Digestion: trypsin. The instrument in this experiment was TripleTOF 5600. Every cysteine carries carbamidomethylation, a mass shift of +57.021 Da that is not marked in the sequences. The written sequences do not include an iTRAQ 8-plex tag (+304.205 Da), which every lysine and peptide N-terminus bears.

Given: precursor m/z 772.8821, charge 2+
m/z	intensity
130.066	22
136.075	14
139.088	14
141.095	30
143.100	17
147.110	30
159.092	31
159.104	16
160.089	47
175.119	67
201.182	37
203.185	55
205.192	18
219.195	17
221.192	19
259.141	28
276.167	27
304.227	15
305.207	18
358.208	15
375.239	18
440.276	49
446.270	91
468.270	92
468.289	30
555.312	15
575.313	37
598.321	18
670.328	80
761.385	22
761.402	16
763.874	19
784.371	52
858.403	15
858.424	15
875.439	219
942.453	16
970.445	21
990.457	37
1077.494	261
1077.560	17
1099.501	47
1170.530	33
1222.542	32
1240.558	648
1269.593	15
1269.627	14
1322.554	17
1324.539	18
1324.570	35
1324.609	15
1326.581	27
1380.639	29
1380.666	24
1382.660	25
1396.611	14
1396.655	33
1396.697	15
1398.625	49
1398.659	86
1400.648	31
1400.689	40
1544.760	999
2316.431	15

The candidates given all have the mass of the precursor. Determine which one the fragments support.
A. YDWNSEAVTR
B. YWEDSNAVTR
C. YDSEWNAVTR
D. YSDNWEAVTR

Answer: D
The b and y ions that match come to 11 for A, 9 for B, 11 for C and 17 for D.

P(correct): 99%
Assignments: 175.119 y1+ | 276.167 y2+ | 375.239 y3+ | 446.270 y4+ | 575.313 y5+ | 761.402 y6+ | 875.439 y7+ | 990.457 y8+ | 1077.494 y9+ | 468.270 b1+ | 555.312 b2+ | 670.328 b3+ | 784.371 b4+ | 970.445 b5+ | 1099.501 b6+ | 1170.530 b7+ | 1269.593 b8+ | 259.141 y2-NH3+ | 358.208 y3-NH3+ | 858.403 y7-NH3+ | 440.276 a1+ | 942.453 a5+ | 763.874 precursor-H2O++ | 1544.760 precursor+ | 136.075 immonium Y | 159.092 immonium W